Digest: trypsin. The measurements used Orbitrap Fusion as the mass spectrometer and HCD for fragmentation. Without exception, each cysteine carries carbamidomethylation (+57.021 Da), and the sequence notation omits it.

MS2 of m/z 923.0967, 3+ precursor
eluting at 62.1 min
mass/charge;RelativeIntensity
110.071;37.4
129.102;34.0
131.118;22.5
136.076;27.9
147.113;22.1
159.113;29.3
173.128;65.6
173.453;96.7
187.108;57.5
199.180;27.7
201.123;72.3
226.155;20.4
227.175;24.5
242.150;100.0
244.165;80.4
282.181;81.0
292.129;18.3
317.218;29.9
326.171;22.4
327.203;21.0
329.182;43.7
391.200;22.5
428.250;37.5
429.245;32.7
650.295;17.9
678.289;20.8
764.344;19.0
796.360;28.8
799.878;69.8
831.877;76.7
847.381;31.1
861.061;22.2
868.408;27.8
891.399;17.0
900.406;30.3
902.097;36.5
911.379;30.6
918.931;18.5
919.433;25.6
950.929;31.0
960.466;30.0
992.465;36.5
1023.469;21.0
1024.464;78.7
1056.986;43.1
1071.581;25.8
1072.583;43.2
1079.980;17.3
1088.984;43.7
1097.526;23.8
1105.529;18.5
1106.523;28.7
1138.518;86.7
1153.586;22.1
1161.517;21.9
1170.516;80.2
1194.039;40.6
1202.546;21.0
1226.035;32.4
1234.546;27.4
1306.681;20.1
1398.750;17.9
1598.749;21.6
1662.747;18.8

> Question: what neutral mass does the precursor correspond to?
M = (m/z − 1.00728) × 3 = 2766.268 Da.

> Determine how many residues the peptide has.
The peptide is 22 residues long.

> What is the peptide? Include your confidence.
VSIQYEFTHPFEQHLM(ox)NMQM(ox)PK
Confidence: 0.95

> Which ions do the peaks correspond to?
* 147.113 = y1
* 244.165 = y2
* 391.200 = y3
* 650.295 = y5
* 764.344 = y6
* 911.379 = y7
* 1024.464 = y8
* 1161.517 = y9
* 1662.747 = y13
* 831.877 = y13++
* 900.406 = y14++
* 950.929 = y15++
* 1088.984 = y17++
* 1170.516 = y18++
* 1234.546 = y19++
* 861.061 = y20+++
* 187.108 = b2
* 428.250 = b4
* 1105.529 = b9
* 129.102 = y1-H2O
* 226.155 = y2-H2O
* 327.203 = y3-CH4SO
* 847.381 = y7-CH4SO
* 960.466 = y8-CH4SO
* 1097.526 = y9-CH4SO
* 1598.749 = y13-CH4SO
* 799.878 = y13-CH4SO++
* 868.408 = y14-CH4SO++
* 891.399 = y14-H2O++
* 918.931 = y15-CH4SO++
* 1056.986 = y17-CH4SO++
* 1079.980 = y17-H2O++
* 1138.518 = y18-CH4SO++
* 1202.546 = y19-CH4SO++
* 1226.035 = y19-NH3++
* 282.181 = b3-H2O
* 159.113 = a2
* 173.128 = internal-SI-CO
* 201.123 = internal-SI
* 242.150 = internal-IQ
* 292.129 = internal-QY
* 329.182 = internal-SIQ
* 110.071 = immonium H
* 136.076 = immonium Y
* 919.433 = y15-CH4SO++ isotope